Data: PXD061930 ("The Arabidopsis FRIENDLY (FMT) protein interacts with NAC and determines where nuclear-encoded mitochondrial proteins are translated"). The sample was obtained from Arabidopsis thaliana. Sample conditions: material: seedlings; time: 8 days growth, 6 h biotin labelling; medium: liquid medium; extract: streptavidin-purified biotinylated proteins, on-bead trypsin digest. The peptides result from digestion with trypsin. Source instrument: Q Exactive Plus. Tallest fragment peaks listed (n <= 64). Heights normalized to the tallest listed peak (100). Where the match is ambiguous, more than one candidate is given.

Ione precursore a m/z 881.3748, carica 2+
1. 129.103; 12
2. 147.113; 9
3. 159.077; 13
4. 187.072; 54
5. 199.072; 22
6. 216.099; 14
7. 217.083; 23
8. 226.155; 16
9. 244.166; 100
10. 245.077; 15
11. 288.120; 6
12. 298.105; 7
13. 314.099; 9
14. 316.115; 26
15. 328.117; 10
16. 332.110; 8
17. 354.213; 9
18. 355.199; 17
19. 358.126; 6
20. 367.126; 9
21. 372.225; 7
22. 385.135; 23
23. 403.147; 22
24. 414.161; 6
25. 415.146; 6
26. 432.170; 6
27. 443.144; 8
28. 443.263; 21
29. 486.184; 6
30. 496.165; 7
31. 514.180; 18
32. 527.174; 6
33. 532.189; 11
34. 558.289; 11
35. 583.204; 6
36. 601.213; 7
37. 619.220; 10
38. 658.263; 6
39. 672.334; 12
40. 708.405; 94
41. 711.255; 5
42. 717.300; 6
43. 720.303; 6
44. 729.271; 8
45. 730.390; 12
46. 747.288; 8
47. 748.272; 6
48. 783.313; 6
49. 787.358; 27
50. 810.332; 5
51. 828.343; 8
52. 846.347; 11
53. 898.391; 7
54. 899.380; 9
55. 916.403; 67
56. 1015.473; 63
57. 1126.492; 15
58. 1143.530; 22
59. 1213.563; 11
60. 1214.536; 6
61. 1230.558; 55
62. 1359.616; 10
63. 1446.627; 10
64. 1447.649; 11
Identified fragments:
147.11 y1
244.17 y2
372.23 y3
443.26 y4
558.29 y5
672.33 y6
787.36 y7
916.40 y8
1015.47 y9
1143.53 y10
1230.56 y11
1359.62 y12
1446.63 y13
187.07 b2
316.12 b3
403.15 b4
532.19 b5
619.22 b6
846.35 b8
129.10 y1-H2O
226.16 y2-H2O
354.21 y3-H2O
355.20 y3-NH3
898.39 y8-H2O
899.38 y8-NH3
298.11 b3-H2O
385.14 b4-H2O
514.18 b5-H2O
601.21 b6-H2O
729.27 b7-H2O
828.34 b8-H2O
159.08 a2
288.12 a3
199.07 int(ES-H2O)
216.10 int(SQ)
217.08 int(ES)
245.08 int(DE)
314.10 int(DES-H2O)
332.11 int(DES)
432.17 int(SESQ)
Peptide call: ADESESQVEN[Deamidated]NDAQPK
Est. probability: 85%
Alternative assignments: ADESESQVENN[Deamidated]DAQPK, 15%
The doubt is over which residue is modified.
Theoretical neutral mass: 1760.7337 Da
Precursor mass error: +0.8 ppm
Share of listed intensity explained: 75%
Precursor neutral mass: 1760.735 Da